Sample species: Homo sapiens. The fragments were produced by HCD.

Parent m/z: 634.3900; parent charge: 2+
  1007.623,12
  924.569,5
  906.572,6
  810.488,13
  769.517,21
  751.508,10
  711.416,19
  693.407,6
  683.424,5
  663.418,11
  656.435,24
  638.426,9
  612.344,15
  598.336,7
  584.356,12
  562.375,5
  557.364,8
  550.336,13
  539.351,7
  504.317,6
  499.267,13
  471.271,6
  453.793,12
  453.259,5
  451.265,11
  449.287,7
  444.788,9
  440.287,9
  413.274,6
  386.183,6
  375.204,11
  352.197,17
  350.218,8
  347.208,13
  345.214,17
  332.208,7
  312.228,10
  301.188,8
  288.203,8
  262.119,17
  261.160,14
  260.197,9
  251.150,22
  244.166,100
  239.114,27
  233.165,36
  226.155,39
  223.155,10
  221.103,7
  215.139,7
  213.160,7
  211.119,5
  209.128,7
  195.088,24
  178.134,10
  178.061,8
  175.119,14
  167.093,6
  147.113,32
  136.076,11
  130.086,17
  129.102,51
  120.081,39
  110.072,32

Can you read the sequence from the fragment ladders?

Neutral mass 1266.765 Da (precursor m/z 634.3900, 2+).

The y ladder begins at 19.018 (water plus a proton) and is read from the C-terminus:
y1 147.113: +128.095 = K
y2 244.166: +97.053 = P
y3 345.214: +101.048 = T
y5 557.364: +212.150 = a gap that could be L/I + V
y6 656.435: +99.071 = V
y7 769.517: +113.082 = L/I
y8 906.572: +137.055 = H
y9 1007.623: +101.051 = T
MH+ exceeds the last y ion by 260.15, corresponding to a gap that could be F + L/I

b fragments, read from the N-terminus, starting with one proton (1.007):
b2 261.160: +260.153 = a gap that could be F + L/I
b4 499.267: +238.107 = a gap that could be H + T
b5 612.344: +113.077 = L/I
b6 711.416: +99.072 = V
b7 810.488: +99.072 = V

The complement of y 345.214 lies 113.08 from b 810.488: L/I

From these steps alone: [260.153]THLVVLTPK. I and L are not distinguished.

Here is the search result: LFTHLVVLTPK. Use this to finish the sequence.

LF accounts for the 260.153 gap (calc. 260.152).
Its calculated mass is 1266.770 Da, and the precursor gives 1266.765.

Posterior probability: 0.99
Labelled peaks: 110.072 imm. H, 120.081 imm. F, 129.102 y1-H2O, 130.086 y1-NH3, 147.113 y1, 211.119 internal TH-CO, 213.160 internal LV, 215.139 internal LT, 221.103 internal TH-H2O, 223.155 internal HL-CO, 226.155 y2-H2O, 233.165 a2, 239.114 internal TH, 244.166 y2, 251.150 internal HL, 261.160 b2, 312.228 internal LVV, 345.214 y3, 347.208 b6-H2O++, 350.218 internal HLV, 352.197 internal THL, 386.183 internal FTH, 413.274 internal VVLT, 440.287 y4-H2O, 444.788 y8-H2O++, 449.287 internal HLVV, 451.265 internal THLV, 453.793 y8++, 471.271 a4, 499.267 b4, 504.317 y9++, 539.351 y5-H2O, 557.364 y5, 584.356 a5, 612.344 b5, 638.426 y6-H2O, 656.435 y6, 683.424 a6, 693.407 b6-H2O, 711.416 b6, 751.508 y7-H2O, 769.517 y7, 810.488 b7, 906.572 y8, 1007.623 y9